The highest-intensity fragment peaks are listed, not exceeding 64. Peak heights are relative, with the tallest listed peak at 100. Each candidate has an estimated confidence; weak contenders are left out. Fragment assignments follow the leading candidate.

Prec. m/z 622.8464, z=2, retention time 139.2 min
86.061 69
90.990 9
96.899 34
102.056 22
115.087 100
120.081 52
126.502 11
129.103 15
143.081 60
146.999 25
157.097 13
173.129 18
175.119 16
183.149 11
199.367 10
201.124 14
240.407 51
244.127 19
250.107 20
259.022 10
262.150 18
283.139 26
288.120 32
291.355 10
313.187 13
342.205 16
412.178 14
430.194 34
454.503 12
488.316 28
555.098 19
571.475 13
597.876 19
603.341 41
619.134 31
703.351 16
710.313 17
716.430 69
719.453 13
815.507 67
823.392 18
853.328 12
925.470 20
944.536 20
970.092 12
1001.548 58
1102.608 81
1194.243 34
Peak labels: y(1) at 175.119, y(2) at 262.150, y(4) at 488.316, y(5) at 603.341, y(6) at 716.430, y(7) at 815.507, y(8) at 944.536, y(9) at 1001.548, y(10) at 1102.608, b(1) at 143.081, b(2) at 244.127, b(4) at 430.194, b(3)-H2O at 283.139, b(4)-H2O at 412.178, a(1) at 115.087, int. LS-CO at 173.129, int. LS at 201.124, int. TGE at 288.120, imm(E) at 102.056
Peptide: (+43.01)-VTGEVLDILSR
Reliability: moderate, 80%
Runners-up: none close
Precursor neutral mass: 1243.678 Da

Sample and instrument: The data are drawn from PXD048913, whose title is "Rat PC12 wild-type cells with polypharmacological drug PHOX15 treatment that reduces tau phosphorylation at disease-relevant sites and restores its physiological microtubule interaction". Sampled organism(s): Rattus norvegicus. Proteins were cut into peptides with trypsin. Spectra were acquired on Q Exactive.